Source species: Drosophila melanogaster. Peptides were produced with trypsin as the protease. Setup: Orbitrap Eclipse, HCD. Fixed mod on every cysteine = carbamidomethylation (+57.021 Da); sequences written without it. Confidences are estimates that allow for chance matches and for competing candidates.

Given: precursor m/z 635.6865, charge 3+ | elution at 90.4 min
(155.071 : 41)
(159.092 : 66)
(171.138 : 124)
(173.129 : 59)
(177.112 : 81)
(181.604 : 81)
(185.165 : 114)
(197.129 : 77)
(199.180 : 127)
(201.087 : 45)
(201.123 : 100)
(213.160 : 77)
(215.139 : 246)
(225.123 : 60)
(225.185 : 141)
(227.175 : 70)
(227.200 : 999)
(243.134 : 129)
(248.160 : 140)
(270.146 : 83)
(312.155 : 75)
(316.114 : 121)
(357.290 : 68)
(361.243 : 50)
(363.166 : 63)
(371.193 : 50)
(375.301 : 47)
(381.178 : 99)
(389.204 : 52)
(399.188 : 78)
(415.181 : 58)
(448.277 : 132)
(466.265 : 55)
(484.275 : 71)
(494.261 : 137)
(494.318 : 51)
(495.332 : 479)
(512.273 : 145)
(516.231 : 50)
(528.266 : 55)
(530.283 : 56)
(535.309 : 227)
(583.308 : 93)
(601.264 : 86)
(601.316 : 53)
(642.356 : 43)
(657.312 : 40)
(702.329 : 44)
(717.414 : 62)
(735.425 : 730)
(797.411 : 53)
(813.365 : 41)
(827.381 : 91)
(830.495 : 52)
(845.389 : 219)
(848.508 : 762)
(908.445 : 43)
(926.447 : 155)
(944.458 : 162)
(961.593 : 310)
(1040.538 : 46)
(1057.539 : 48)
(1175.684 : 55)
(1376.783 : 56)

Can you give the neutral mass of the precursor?
A neutral mass of 1904.038 Da follows from (m/z − 1.00728) × 3.

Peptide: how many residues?
It has 18 residues.

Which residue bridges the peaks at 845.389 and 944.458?
The gap equals 99.069 and corresponds to valine (V), which has a residue mass of 99.068.

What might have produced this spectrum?
ELSSIAEDVIIVTSSLTK
ID confidence: very strong, 99%

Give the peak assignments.
y(2) 248.16; y(3) 361.24; y(4) 448.28; y(5) 535.31; y(7) 735.43; y(8) 848.51; y(9) 961.59; y(11) 1175.68; b(2) 243.13; b(5) 530.28; b(6) 601.32; b(8) 845.39; b(9) 944.46; b(10) 1057.54; y(7)-H2O 717.41; y(8)-H2O 830.50; b(2)-H2O 225.12; b(3)-H2O 312.16; b(4)-H2O 399.19; b(5)-H2O 512.27; b(6)-H2O 583.31; b(8)-H2O 827.38; b(9)-H2O 926.45; a(2) 215.14; int LS-CO 173.13; int VI-CO 185.17; int II-CO 199.18; int AE 201.09; int LS 201.12; int VI 213.16; int II 227.18; int AED 316.11; int TSSL 389.20; int AEDV 415.18